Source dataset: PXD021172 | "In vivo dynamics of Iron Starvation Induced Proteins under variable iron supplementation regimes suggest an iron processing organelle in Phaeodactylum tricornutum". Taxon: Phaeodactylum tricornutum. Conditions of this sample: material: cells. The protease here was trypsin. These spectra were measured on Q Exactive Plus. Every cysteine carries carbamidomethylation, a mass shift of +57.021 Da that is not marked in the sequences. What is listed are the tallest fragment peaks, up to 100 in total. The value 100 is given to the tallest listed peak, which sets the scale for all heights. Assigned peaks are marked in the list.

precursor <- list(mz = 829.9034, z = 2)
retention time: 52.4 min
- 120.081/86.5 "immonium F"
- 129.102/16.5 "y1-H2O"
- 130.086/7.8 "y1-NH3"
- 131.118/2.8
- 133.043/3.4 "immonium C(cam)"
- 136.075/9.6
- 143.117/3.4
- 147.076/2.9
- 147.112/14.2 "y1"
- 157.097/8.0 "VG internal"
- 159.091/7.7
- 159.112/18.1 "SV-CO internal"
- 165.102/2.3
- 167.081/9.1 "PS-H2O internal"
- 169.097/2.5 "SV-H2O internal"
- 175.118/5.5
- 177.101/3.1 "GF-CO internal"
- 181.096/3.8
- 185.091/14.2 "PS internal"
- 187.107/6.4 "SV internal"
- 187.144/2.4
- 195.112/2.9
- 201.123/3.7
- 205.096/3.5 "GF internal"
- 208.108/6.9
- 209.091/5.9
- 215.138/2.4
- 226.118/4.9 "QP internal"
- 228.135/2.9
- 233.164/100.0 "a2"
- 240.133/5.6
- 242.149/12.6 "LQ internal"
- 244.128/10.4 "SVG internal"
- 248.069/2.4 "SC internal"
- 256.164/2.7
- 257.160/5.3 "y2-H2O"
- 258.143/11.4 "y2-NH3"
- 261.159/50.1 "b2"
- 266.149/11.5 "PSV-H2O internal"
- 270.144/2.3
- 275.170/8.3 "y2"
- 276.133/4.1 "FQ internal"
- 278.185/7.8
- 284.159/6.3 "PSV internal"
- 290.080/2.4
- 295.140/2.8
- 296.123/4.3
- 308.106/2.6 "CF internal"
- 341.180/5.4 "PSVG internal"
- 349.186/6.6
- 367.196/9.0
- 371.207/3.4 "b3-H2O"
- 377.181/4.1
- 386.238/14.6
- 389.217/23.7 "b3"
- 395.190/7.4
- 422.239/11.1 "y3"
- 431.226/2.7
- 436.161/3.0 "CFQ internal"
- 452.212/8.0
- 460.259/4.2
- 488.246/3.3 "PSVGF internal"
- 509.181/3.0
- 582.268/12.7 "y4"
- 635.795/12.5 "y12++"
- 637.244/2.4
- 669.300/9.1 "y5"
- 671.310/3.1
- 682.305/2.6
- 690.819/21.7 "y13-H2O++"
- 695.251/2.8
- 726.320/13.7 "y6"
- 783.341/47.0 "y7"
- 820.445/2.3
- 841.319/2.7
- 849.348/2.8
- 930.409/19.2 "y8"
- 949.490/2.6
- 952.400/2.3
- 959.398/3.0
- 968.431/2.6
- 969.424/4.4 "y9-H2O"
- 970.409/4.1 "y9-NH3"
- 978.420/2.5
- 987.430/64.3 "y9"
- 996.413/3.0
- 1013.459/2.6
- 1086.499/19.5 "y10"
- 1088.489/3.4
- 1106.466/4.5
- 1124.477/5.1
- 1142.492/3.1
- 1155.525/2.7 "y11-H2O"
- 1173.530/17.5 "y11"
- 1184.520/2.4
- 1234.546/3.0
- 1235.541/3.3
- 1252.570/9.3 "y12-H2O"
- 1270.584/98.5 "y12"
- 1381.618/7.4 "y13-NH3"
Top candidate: FLQPSVGFGGSCFQK - 0.99
Modified residues: only the fixed ones | Formula: C76H111N19O21S | Cleavages seen: 13 of 14 | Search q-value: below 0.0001 | Species: Phaeodactylum tricornutum | Observed mass: 1657.792 Da | Stretches of unproven order: F1-L2